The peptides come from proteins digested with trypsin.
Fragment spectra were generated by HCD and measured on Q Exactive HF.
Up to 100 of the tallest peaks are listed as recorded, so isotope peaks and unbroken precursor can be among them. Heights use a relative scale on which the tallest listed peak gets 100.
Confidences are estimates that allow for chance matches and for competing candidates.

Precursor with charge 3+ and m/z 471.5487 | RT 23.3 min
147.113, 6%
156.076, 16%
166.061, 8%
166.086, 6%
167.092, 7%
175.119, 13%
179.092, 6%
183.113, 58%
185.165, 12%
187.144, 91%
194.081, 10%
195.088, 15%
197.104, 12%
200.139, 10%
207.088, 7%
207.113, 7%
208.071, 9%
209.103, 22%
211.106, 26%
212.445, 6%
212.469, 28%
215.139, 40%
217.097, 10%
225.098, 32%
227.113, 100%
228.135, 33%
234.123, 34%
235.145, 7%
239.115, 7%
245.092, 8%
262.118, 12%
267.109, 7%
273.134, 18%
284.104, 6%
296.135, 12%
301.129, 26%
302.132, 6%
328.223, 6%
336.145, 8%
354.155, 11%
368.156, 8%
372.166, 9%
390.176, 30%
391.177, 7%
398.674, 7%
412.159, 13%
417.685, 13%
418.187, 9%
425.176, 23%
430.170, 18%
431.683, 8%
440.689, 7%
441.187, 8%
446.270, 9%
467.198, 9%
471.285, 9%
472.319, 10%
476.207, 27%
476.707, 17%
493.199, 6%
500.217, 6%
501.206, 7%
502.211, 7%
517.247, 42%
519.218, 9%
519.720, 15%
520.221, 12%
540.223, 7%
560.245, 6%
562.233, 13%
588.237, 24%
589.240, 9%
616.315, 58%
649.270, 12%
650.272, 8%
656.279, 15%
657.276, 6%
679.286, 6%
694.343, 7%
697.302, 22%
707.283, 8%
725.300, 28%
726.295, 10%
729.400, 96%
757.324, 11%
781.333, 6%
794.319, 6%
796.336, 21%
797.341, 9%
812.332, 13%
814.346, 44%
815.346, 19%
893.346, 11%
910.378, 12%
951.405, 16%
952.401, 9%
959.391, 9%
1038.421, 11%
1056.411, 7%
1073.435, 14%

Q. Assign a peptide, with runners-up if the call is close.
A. LNFSHGTHEYHA
How sure: very high, 99%
Not ruled out: n/a

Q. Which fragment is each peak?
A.
227.113	y2
390.176	y3
519.218	y4
656.279	y5
757.324	y6
814.346	y7
951.405	y8
476.207	y8(2+)
1038.421	y9
519.720	y9(2+)
228.135	b2
209.103	y2-H2O
372.166	y3-H2O
501.206	y4-H2O
796.336	y7-H2O
398.674	y7-H2O(2+)
467.198	y8-H2O(2+)
211.106	b2-NH3
200.139	a2
296.135	internal-HGT
368.156	internal-THE
412.159	internal-HEY-H2O
425.176	internal-GTHE
430.170	internal-HEY
391.177	y3 13C
476.707	y8(2+) 13C
520.221	y9(2+) 13C
797.341	y7-H2O 13C
815.346	y7 13C
952.401	y8 13C